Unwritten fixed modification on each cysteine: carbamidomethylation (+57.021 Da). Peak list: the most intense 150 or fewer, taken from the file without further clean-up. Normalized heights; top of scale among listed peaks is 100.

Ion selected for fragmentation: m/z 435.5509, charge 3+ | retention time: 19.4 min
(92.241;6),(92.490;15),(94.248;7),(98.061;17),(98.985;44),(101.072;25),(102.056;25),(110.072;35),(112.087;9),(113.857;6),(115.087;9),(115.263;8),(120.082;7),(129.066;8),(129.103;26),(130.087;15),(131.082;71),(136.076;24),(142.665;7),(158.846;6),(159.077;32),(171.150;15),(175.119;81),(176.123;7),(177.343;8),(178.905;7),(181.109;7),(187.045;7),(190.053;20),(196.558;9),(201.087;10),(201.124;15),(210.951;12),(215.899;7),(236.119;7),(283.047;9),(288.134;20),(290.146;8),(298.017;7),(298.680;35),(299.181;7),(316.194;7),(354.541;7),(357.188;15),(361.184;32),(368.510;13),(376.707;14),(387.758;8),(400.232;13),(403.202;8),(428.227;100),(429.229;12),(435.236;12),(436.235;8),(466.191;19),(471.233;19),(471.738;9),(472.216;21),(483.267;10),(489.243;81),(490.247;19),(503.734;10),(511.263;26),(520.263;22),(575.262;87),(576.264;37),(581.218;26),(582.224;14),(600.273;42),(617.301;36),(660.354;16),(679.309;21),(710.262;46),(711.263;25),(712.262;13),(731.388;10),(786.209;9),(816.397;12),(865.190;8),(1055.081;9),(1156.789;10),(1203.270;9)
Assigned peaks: 175.119: y1 +R; 290.146: y2 +D; 361.184: y3 +A; 489.243: y4 +Q; 617.301: y5 +Q; 357.188: b3 +RAE; 428.227: b4 +A; 575.262: b5 +M[Oxidation]; 288.134: b5++; 816.397: b7 +LQ; 471.233: y4-H2O; 472.216: y4-NH3; 236.119: y4-H2O++; 600.273: y5-NH3; 511.263: b5-CH4SO; 400.232: a4; 101.072: Imm-Q; 102.056: Imm-E; 112.087: Imm-R-NH3; 176.123: y1 isotope; 429.229: b4 isotope; 490.247: y4 isotope; 576.264: b5 isotope
Interpretation: RAEAM[Oxidation]LQQADR
Chance of being right: 99%
Chemical formula: C51H89N19O19S
Calculated mass: 1303.6303 Da
Protein's organism: Sparus aurata

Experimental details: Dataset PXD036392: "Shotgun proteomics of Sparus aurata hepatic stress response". The sample under study is from Sparus aurata. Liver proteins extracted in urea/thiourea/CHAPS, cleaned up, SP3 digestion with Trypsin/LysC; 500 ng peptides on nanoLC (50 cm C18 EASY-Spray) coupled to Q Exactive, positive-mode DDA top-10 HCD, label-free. Sample details: material: liver; trial: net handling; time: 45 days. Proteins were cut into peptides with trypsin. Data acquired on Q Exactive.